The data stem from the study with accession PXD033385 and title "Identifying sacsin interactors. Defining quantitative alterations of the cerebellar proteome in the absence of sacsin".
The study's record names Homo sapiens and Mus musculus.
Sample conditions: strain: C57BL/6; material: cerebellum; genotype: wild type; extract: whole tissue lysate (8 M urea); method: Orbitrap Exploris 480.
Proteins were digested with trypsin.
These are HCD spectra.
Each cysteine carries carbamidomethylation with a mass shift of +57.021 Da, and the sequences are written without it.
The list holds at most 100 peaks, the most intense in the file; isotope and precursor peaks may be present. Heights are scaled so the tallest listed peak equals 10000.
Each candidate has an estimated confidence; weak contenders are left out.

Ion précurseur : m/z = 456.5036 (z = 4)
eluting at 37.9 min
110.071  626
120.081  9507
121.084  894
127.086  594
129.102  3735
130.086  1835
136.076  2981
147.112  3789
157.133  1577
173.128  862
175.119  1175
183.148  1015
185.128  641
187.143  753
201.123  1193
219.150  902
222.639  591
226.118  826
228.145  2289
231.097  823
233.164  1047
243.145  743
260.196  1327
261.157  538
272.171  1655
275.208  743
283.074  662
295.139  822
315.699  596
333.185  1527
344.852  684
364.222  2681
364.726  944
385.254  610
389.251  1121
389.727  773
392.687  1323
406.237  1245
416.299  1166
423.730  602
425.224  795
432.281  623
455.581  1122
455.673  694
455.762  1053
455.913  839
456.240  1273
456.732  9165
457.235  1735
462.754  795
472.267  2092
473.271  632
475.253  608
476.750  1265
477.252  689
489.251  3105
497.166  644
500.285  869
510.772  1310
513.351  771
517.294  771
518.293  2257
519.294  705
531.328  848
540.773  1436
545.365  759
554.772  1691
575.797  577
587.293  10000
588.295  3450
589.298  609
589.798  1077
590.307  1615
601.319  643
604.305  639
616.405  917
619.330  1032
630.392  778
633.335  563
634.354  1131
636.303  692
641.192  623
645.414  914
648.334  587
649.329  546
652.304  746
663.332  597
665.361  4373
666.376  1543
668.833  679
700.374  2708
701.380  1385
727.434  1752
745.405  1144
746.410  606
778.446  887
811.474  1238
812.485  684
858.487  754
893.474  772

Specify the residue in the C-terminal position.
Residue: arginine (R).

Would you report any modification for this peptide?
No modifications to list.

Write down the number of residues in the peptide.
Length: 15 residues.

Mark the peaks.
Imm-F 120.081 | Imm-F M+1 121.084 | y(1) 175.119 | y(2) 272.171 | y(3) 385.254 | b(8)²⁺ 476.750 | b(8)²⁺ M+1 477.252 | y(8)²⁺ 500.285 | b(10)²⁺ 589.798 | b(11)²⁺ 663.332 | y(11)-H2O²⁺ 666.376

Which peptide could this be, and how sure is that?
{"RESTRPPQPEFLLPR": "firm"}
Likely also present: RAPFDLFENKK/3 at m/z 455.58, with y(1) 147.112 | b(2) 228.145 | y(2) 275.208 | y(3) 389.251 | b(4) 472.267 | y(4) 518.293 | b(5) 587.293 | y(5) 665.361 | b(6) 700.374 | y(6) 778.446 | y(7) 893.474